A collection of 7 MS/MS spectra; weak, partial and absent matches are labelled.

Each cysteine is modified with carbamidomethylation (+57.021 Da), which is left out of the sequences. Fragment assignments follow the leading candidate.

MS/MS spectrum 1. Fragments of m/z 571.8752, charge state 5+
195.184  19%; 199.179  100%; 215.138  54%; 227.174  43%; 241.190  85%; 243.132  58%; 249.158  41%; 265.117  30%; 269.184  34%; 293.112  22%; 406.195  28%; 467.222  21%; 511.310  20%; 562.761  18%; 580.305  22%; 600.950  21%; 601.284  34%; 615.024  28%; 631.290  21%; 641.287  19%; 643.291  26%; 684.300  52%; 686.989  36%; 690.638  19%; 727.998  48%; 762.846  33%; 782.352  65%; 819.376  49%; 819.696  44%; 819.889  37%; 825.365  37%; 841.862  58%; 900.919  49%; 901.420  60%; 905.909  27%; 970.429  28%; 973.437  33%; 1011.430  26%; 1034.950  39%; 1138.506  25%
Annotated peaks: no assignments
Putative peptide: unidentified

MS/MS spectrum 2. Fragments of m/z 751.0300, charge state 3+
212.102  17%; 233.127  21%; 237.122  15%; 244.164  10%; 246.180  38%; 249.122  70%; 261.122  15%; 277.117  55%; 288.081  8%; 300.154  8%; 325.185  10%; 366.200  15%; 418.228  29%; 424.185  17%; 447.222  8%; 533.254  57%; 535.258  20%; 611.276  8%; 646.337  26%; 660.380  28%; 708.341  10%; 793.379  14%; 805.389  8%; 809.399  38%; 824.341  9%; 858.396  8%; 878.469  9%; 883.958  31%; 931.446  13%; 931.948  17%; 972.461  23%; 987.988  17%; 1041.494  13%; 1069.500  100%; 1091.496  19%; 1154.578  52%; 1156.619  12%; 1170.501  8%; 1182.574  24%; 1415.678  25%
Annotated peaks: no assignments
Putative peptide: unassigned

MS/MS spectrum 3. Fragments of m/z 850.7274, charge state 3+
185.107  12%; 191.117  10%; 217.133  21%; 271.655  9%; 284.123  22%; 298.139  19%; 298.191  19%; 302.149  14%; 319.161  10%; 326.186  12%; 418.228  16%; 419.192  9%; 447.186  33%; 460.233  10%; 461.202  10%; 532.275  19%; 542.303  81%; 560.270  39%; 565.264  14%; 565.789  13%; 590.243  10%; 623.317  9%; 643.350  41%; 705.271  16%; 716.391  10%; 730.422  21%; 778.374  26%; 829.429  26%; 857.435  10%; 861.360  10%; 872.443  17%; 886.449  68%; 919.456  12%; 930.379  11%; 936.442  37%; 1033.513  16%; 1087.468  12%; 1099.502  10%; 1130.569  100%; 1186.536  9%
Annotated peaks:
m/z 542.303: y5+
m/z 271.655: y5++
m/z 643.350: y6+
m/z 829.429: y7+
m/z 886.449: y8+
m/z 1033.513: y9+
m/z 1130.569: y10+
m/z 565.789: y10++
m/z 326.186: b2+
m/z 623.317: b5+
m/z 1087.468: b9+
m/z 1186.536: b10+
m/z 185.107: a1+
m/z 298.191: a2+
m/z 298.139: internal PAE
m/z 302.149: internal PFG
m/z 461.202: internal PAEY
m/z 590.243: internal PAEYE
m/z 705.271: internal PAEYED
Putative peptide: (+26)-WLPAEYEDGVSM(ox)PFGWTPGVNR - tentative, 40%

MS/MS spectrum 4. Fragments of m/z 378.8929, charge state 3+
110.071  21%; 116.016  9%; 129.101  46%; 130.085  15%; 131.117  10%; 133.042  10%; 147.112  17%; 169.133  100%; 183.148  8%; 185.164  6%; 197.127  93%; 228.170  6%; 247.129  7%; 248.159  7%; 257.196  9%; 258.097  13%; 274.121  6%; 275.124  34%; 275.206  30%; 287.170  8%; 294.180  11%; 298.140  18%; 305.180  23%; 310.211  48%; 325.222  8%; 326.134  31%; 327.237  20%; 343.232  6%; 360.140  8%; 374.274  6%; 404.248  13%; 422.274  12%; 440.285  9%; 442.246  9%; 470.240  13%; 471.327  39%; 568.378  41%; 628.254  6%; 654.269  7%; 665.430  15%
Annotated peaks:
m/z 147.112: y1+
m/z 275.206: y2+
m/z 374.274: y3+
m/z 471.327: y4+
m/z 568.378: y5+
m/z 665.430: y6+
m/z 197.127: b2+
m/z 310.211: b3+
m/z 470.240: b4+
m/z 129.101: y1-H2O+
m/z 130.085: y1-NH3+
m/z 257.196: y2-H2O+
m/z 169.133: a2+
m/z 442.246: a4+
m/z 228.170: internal VK
m/z 274.121: internal LC
m/z 294.180: internal PPV
m/z 325.222: internal PVK
m/z 422.274: internal PPVK
m/z 133.042: imm(C(cam))
Putative peptide: (+26)-AVLCPPPVKK - fairly confident, 90%

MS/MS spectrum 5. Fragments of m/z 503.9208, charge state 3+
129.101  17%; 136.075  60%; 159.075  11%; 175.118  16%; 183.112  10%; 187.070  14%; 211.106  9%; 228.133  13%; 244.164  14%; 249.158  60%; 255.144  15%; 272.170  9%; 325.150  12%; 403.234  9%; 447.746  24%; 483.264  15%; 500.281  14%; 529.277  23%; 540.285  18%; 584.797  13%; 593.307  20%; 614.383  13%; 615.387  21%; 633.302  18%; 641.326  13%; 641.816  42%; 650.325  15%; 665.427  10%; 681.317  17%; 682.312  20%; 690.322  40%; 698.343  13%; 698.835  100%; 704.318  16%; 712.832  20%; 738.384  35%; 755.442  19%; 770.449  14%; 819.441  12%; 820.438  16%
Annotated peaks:
m/z 175.118: y1+
m/z 272.170: y2+
m/z 483.264: y4+
m/z 540.285: y5+
m/z 641.326: y6+
m/z 738.384: y7+
m/z 447.746: y8++
m/z 529.277: y9++
m/z 593.307: y10++
m/z 641.816: y11++
m/z 698.835: y12++
m/z 228.133: b2+
m/z 325.150: b3+
m/z 255.144: y2-NH3+
m/z 584.797: y10-NH3++
m/z 633.302: y11-NH3++
m/z 690.322: y12-NH3++
m/z 211.106: b2-NH3+
m/z 159.075: internal TG
m/z 136.075: imm(Y)
Putative peptide: LNN(-nh3)QYRPTGPNPR - leaning, 65%; else LNNQ(-nh3)YRPTGPNPR - doubtful, 10%

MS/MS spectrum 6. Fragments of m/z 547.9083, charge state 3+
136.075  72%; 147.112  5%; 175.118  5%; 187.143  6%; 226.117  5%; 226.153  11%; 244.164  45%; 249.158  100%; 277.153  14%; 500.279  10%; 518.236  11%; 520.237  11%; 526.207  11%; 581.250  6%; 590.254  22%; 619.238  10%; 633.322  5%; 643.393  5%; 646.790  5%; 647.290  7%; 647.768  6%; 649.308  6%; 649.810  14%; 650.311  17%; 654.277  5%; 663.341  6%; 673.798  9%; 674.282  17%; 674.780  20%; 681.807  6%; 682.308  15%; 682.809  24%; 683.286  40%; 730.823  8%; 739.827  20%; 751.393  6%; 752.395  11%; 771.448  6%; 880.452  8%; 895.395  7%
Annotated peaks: no assignments
Putative peptide: unknown

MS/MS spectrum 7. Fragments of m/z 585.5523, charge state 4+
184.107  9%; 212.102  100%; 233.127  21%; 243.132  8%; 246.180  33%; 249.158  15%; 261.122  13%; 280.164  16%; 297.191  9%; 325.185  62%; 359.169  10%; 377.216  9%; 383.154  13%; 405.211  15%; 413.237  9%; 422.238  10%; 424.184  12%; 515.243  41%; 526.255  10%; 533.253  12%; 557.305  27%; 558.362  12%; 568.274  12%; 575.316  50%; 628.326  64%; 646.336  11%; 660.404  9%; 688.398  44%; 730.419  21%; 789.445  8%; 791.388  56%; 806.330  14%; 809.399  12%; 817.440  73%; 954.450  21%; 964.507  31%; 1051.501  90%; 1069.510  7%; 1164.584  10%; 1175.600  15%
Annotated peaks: no assignments
Putative peptide: no confident match

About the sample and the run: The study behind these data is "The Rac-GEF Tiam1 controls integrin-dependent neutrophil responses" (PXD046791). Taxonomy: Mus musculus. The study asks how the Rac-GEF Tiam1 controls neutrophil adhesion, migration and effector responses. Proteins binding nucleotide-free GST-Rac1-G15A were pulled down from fMLP-stimulated wild type and Tiam1 knockout mouse neutrophils and identified by mass spectrometry. Sample details: material: neutrophils; treatment: fMLP; bait GST-Rac1-G15A; extract: GST-Rac1-G15A pull-down, high-pH reversed-phase fractions. Protein digestion was performed with trypsin. MS instrument: Orbitrap Fusion Lumos | fragmentation: HCD.